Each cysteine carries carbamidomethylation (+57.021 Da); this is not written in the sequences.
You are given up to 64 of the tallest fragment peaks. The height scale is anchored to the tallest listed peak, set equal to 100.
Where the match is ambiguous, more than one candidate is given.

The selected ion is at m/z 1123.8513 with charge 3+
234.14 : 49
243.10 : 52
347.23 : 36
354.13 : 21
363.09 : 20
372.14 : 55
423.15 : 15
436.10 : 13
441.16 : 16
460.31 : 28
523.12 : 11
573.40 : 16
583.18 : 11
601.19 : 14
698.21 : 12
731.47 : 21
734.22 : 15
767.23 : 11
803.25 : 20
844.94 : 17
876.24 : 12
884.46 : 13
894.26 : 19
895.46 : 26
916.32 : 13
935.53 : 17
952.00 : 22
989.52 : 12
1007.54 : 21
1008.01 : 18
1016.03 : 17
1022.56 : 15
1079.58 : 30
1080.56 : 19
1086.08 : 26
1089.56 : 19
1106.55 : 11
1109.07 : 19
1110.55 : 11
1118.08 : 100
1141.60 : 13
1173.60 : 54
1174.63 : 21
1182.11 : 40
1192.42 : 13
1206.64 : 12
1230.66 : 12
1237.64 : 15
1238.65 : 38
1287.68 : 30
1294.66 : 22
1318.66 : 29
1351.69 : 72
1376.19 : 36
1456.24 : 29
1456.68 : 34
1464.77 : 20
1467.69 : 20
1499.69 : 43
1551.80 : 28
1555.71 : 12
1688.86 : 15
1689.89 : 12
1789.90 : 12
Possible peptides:
* (ac)-EAESCDCLQGFQLTHSLGGGTGSGM(ox)GTLLISK	85%
Modified residues: acetylation on the N-terminus and oxidation on M25
Share of listed intensity explained: 80%
Bonds covered: 25 of 31
Precursor neutral mass: 3368.532 Da
Stretches of unproven order: E1-A2, S4-C5, G20-T21, G24-M25, G26-T27, S31-K32
Assignments:
234.14 : 49 = y2
243.10 : 52 = b2
347.23 : 36 = y3
354.13 : 21 = b3-18
363.09 : 20 = int. SCD
372.14 : 55 = b3
423.15 : 15 = ?
436.10 : 13 = int. CDC
441.16 : 16 = b4-18
460.31 : 28 = y4
523.12 : 11 = int. SCDC
573.40 : 16 = y5
583.18 : 11 = ?
601.19 : 14 = b5-18
698.21 : 12 = ?
731.47 : 21 = y7
734.22 : 15 = b6
767.23 : 11 = ?
803.25 : 20 = ?
844.94 : 17 = y18(2+)
876.24 : 12 = b7-18
884.46 : 13 = ?
894.26 : 19 = b7
895.46 : 26 = y19(2+)
916.32 : 13 = ?
935.53 : 17 = y9
952.00 : 22 = y20(2+)
989.52 : 12 = ?
1007.54 : 21 = ?
1008.01 : 18 = ?
1016.03 : 17 = y21(2+)
1022.56 : 15 = y10
1079.58 : 30 = y11
1080.56 : 19 = y22-18(2+)
1086.08 : 26 = y23-64(2+)
1089.56 : 19 = y22(2+)
1106.55 : 11 = ?
1109.07 : 19 = y23-18(2+)
1110.55 : 11 = ?
1118.08 : 100 = y23(2+)
1141.60 : 13 = ?
1173.60 : 54 = y24-17(2+)
1174.63 : 21 = ?
1182.11 : 40 = y24(2+)
1192.42 : 13 = b10
1206.64 : 12 = y25-64(2+)
1230.66 : 12 = ?
1237.64 : 15 = y13
1238.65 : 38 = y25(2+)
1287.68 : 30 = y15-64
1294.66 : 22 = y14
1318.66 : 29 = y26(2+)
1351.69 : 72 = y15
1376.19 : 36 = y27(2+)
1456.24 : 29 = ?
1456.68 : 34 = ?
1464.77 : 20 = y16
1467.69 : 20 = ?
1499.69 : 43 = y29(2+)
1551.80 : 28 = y17
1555.71 : 12 = y30-17(2+)
1688.86 : 15 = y18
1689.89 : 12 = ?
1789.90 : 12 = y19

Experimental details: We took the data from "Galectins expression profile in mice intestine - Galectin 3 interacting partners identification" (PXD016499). This one is from Mus musculus. Conditions of this sample: strain: C57BL/6; material: jejunum enterocytes. Cleavage enzyme: trypsin. The experiment used HCD for fragmentation.